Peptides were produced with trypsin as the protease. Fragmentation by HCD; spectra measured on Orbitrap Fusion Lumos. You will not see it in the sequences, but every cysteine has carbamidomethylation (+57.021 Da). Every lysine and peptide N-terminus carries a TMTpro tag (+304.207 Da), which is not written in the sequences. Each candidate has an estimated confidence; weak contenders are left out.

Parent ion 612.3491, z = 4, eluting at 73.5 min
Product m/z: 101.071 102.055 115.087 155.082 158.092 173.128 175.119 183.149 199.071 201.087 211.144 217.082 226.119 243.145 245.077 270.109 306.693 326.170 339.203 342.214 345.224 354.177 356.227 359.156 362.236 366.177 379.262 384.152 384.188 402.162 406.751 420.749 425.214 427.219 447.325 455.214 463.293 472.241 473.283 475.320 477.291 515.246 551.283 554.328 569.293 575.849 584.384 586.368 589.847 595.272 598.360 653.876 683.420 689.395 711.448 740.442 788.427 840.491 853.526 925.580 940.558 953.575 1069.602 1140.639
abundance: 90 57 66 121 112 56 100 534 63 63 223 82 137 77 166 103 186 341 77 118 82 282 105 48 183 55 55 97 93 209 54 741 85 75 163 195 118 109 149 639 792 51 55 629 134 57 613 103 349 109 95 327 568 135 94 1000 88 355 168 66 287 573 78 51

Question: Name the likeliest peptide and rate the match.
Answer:
- GIHVEIPGAQAESLGPLQVAR, probability 0.99

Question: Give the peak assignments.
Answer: y1 175.119, y3 345.224, y4 473.283, y5 586.368, y6 683.420, y6++ 342.214, y7 740.442, y8 853.526, y9 940.558, y10 1069.602, y11 1140.639, b1 362.236, b2 475.320, b3++ 306.693, b4 711.448, b4++ 356.227, b5 840.491, b5++ 420.749, b6 953.575, b6++ 477.291, b8++ 554.328, b9++ 589.847, b10++ 653.876, b11++ 689.395, y1-NH3 158.092, b13-H2O++ 788.427, a2 447.325, a3 584.384, a6 925.580, int PG 155.082, int IP-CO 183.149, int ES-H2O 199.071, int AE 201.087, int IP 211.144, int ES 217.082, int PGA 226.119, int PLQ 339.203, int PGAQ 354.177, int HVE 366.177, int PGAQA 425.214, imm Q 101.071, imm E 102.055

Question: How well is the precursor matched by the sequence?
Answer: The deviation from the calculated m/z of 612.3489 is +0.3 ppm.